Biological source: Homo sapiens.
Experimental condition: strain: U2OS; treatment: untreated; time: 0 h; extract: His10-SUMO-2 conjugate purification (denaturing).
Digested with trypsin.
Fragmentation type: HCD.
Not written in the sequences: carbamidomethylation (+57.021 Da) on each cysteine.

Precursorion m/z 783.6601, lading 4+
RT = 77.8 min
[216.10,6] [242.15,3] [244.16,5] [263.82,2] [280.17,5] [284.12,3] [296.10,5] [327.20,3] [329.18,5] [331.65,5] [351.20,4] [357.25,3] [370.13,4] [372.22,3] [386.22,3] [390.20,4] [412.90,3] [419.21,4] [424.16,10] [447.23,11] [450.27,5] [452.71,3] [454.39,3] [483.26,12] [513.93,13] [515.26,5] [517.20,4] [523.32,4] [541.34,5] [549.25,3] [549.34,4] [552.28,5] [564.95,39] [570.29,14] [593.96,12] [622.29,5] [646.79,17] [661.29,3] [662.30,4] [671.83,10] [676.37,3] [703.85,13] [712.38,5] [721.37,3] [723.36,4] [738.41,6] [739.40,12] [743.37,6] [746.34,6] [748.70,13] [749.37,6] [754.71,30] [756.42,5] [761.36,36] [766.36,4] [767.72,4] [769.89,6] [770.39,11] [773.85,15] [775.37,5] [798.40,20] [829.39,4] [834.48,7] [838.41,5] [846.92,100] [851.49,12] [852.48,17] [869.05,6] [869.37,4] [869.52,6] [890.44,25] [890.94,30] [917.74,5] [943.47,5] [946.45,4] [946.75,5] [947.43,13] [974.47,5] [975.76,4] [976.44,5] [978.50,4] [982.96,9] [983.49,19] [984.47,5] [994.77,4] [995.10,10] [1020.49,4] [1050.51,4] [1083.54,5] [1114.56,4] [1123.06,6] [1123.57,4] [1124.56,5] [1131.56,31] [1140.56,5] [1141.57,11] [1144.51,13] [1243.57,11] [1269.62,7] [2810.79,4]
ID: LVNTLNTIPSLGQSPGPVVVSNNSSAHGSQR picked at isotope +1
ID confidence: 90%
Other candidates: -
Chemical formula: C132H220N42O46; Monoisotopic mass: 3129.6167 Da; Explained intensity: 59%; Backbone bonds with an ion: 14 of 30; From protein: Pogo transposable element with ZNF domain (POGZ, Q7Z3K3); Organism: Homo sapiens; Residues whose order the peaks leave open: L1-N3, T4-L5, N6-T7, P9-Q13, S21-N23, S24-H27, G28-R31
Annotation: 216.10 is internal-NT | 327.20 is b3 | 329.18 is internal-NTL | 351.20 is internal-PGPV | 447.23 is y4 | 450.27 is internal-PGPVV | 483.26 is internal-PSLGQ | 523.32 is b5-H2O | 541.34 is b5 | 549.34 is internal-PGPVVV | 564.95 is y17+++ | 570.29 is internal-PSLGQS | 593.96 is y18+++ | 622.29 is y12++ | 671.83 is y13++ | 721.37 is y14++ | 738.41 is b7-H2O | 739.40 is b7-NH3 | 754.71 is y23+++ | 756.42 is b7 | 761.36 is y15-NH3++ | 769.89 is y15++ | 770.39 is y15++ isotope | 798.40 is y16++ | 829.39 is y8 | 838.41 is y17-NH3++ | 846.92 is y17++ | 851.49 is b8-H2O | 852.48 is b8-NH3 | 869.52 is b8 | 890.44 is y18++ | 890.94 is y18++ isotope | 974.47 is y20-NH3++ | 1123.06 is y23-NH3++ | 1131.56 is y23++ | 1144.51 is y11 | 1243.57 is y12